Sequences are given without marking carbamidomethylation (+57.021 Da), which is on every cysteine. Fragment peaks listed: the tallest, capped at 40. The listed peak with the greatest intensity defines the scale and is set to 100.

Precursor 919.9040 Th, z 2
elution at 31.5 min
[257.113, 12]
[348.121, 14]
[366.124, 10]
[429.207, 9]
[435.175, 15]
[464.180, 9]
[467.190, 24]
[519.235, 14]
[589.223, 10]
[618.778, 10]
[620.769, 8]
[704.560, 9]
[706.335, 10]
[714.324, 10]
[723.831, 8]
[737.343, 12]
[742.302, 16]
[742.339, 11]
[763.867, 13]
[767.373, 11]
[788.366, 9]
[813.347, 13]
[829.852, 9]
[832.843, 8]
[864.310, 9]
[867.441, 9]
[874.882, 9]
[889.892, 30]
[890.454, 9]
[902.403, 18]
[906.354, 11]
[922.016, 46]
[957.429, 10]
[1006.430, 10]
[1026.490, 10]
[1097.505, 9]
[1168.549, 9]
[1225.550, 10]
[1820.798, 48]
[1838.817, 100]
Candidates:
  YDSFTGAACVNYDTVR | 90%
Chemical formula: C79H115N21O28S; Monoisotopic mass: 1837.7941 Da; Precursor mass error: -0.4 ppm; Cleavages seen: 6 of 15; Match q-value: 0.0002
Matched peaks: 767.373 -> y6; 1097.505 -> y9; 1168.549 -> y10; 1225.550 -> y11; 737.343 -> y13 2+; 366.124 -> b3; 742.302 -> b7; 813.347 -> b8; 829.852 -> y15-NH3 2+; 348.121 -> b3-H2O

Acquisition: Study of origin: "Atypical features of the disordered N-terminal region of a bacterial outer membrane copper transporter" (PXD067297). This one is from Caulobacter vibrioides NA1000. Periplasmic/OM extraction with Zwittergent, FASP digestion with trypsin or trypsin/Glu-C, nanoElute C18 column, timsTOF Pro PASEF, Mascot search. Proteins were subjected to digestion with trypsin. Note that the instrument was timsTOF Pro.